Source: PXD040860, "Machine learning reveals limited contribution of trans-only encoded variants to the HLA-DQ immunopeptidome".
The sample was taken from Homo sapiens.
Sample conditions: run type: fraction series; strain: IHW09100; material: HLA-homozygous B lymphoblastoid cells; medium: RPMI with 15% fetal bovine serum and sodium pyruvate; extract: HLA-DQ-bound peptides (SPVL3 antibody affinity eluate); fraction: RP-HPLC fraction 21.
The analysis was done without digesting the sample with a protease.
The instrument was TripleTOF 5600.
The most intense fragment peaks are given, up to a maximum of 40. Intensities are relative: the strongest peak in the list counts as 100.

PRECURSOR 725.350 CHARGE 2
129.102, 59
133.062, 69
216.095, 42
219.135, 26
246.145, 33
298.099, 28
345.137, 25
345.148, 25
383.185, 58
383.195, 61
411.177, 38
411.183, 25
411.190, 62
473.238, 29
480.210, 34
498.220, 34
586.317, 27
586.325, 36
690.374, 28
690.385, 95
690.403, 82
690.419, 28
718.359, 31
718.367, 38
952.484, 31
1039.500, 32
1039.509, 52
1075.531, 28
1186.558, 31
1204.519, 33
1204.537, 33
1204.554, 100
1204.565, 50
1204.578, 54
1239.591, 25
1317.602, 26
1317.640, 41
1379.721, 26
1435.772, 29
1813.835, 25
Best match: [-17.0265]-QADLSSFKSQELN (confident, 99%)
PTMs: cyclisation to pyroglutamate on the N-terminus; Elemental formula: C62H96N16O24; Bond coverage: 7 of 12; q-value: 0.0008; Residues the ladder does not order: Q1-D3, S6-F7, K8-Q10
Assigned peaks:
* 1204.554 = b11
* 133.062 = y1
* 411.190 = b4
* 383.195 = a4
* 1039.509 = y9
* 1317.640 = b12
* 718.367 = y6
* 498.220 = b5
* 480.210 = b5-H2O
* 246.145 = y2
* 952.484 = y8
* 1186.558 = b11-H2O
* 473.238 = internal-KSQE
* 298.099 = b3
* 1075.531 = b10
* 345.137 = internal-SQE